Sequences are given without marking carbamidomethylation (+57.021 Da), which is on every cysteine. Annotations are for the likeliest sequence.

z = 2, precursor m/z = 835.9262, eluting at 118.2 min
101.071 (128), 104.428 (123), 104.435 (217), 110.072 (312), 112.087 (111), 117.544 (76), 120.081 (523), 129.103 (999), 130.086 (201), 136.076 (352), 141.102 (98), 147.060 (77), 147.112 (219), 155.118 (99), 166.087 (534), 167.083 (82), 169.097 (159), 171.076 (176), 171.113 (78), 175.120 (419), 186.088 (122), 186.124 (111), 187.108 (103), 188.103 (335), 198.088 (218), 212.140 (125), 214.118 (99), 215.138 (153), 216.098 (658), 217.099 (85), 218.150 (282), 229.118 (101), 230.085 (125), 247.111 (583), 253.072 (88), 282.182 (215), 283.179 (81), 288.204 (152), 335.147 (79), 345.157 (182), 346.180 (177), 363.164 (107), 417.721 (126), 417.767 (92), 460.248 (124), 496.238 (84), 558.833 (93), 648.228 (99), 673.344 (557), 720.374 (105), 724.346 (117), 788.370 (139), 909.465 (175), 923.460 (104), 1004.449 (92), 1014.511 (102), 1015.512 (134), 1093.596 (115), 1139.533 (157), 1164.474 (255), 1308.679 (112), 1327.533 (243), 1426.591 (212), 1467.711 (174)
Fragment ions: {"120.08": "imm F", "129.10": "y1-H2O", "130.09": "y1-NH3", "136.08": "imm Y", "147.11": "y1", "188.10": "a2", "198.09": "b2-H2O", "216.10": "b2", "218.15": "y2", "345.16": "b3-H2O", "363.16": "b3", "417.72": "y7-H2O++", "496.24": "y4", "724.35": "y6", "909.47": "y8", "1093.60": "y10", "1308.68": "y12"}
Possible peptides:
* NTFNTAIGKVEYDAK - very high, 99%
Modifications: none; Molecular formula: C74H115N19O25; Precursor error: +4.0 ppm; Explained intensity: 38%; Backbone bonds with an ion: 8 of 14; Protein's organism: Bordetella bronchiseptica; Measured neutral mass: 1669.838 Da
Likely co-fragmented peptide: VM[Oxidation]VYCTDDPIQCR, charge 2, m/z 836.86; its peaks: y1 175.12, b2 247.11, y2 335.15, b3 346.18, y5 673.34, y6 788.37, y8 1004.45, y9 1164.47, y10 1327.53

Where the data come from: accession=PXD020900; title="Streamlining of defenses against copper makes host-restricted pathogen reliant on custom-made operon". Sample species: Bordetella bronchiseptica. Conditions of this sample: material: cells; medium: Stainer-Scholte medium. Digestion enzyme: trypsin. Tandem mass spectra were obtained on Q Exactive.